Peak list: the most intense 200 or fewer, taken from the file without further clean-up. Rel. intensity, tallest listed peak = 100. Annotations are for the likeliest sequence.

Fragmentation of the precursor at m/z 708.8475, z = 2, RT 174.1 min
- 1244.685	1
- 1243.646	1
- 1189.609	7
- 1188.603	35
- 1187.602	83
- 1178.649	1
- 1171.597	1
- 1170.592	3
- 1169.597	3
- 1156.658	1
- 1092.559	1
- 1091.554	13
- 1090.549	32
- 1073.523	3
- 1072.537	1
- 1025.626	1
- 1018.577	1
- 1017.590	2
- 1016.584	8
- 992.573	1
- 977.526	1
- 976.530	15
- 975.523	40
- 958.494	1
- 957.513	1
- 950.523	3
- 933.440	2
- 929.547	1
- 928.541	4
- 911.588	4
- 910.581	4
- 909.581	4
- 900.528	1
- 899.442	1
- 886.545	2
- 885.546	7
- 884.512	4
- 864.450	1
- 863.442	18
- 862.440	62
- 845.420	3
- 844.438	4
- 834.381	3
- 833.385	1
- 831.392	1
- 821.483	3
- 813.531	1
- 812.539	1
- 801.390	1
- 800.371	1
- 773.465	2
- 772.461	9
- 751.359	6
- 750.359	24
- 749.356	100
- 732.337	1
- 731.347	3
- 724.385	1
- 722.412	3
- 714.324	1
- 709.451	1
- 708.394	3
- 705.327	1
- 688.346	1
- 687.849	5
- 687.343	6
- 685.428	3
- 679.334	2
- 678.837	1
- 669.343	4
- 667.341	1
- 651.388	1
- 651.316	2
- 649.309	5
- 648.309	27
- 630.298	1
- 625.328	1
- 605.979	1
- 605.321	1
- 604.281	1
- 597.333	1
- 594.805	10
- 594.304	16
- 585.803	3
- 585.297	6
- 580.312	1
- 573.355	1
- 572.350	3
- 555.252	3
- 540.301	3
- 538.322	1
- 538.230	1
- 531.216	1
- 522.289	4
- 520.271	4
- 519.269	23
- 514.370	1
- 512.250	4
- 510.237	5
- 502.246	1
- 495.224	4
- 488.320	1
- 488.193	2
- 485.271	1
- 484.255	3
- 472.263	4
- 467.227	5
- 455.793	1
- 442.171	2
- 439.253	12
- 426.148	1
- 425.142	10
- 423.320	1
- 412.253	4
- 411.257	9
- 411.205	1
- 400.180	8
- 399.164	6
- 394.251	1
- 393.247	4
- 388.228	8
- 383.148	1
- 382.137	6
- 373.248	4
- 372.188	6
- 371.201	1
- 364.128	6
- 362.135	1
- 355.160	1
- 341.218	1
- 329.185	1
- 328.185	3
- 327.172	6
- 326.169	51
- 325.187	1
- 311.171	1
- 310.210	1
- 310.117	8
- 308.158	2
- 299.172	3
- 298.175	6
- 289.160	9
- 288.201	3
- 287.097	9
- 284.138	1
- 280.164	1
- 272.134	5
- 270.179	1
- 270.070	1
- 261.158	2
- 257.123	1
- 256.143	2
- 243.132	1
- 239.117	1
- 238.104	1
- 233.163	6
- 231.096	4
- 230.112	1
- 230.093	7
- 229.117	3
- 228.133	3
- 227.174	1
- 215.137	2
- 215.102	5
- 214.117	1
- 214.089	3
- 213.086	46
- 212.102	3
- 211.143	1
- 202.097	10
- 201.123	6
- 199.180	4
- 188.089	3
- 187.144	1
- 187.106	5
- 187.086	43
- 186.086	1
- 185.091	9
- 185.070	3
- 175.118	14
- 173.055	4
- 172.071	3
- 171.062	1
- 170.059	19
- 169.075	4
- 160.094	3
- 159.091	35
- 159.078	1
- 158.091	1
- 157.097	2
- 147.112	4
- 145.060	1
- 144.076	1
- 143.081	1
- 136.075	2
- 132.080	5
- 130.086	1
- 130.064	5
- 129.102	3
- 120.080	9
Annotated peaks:
y1	175.12
y2	289.16
y3	388.23
y4	519.27
y5	648.31
y6	749.36
y7	862.44
y8	975.52
y9	1090.55
y10	1187.60
y10++	594.30
b1	230.09
b3	442.17
b4	555.25
y1-NH3	158.09
y2-NH3	272.13
y3-NH3	371.20
y4-NH3	502.25
y5-H2O	630.30
y6-H2O	731.35
y6-NH3	732.34
y7-NH3	845.42
y8-H2O	957.51
y8-NH3	958.49
y9-H2O	1072.54
y9-NH3	1073.52
y10-H2O	1169.60
y10-H2O++	585.30
a1	202.10
int. PD-CO	185.09
int. LT-CO	187.14
int. LL-CO	199.18
int. DL-CO	201.12
int. PD	213.09
int. VN	214.12
int. LT	215.14
int. LL	227.17
int. DL	229.12
int. TE	231.10
int. PDL	326.17
int. TEM	362.14
int. PDLL	439.25
int. PDLLT	540.30
int. PDLLTE	669.34
immonium W	159.09
immonium W iso1	160.09
int. PD iso1	214.09
int. PDL iso1	327.17
y4 iso1	520.27
y10-H2O++ iso1	585.80
y10++ iso1	594.81
y5 iso1	649.31
y6 iso1	750.36
y6 iso2	751.36
y7 iso1	863.44
y7 iso2	864.45
y8 iso1	976.53
y8 iso2	977.53
y9 iso1	1091.55
y9 iso2	1092.56
y10-H2O iso1	1170.59
y10-H2O iso2	1171.60
y10 iso1	1188.60
y10 iso2	1189.61
Best hit: [+43.0058]-WPDLLTEMVNR
Assignment confidence: secure
Next best: nothing close
Mods: carbamylation on the N-terminus
Formula: C62H97N17O19S
Calculated monoisotopic mass: 1415.6867 Da
Bond coverage: 10 of 10
Source protein: Exportin-2 (CSE1L, P55060)
Precursor neutral mass: 1415.680 Da

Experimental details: The sample was sourced from Homo sapiens. Sample conditions: run type: fraction series; strain: HEK293; material: cells; dose: 1 mg peptide; fraction: 01. The sample was digested using trypsin. Spectra were acquired by HCD fragmentation.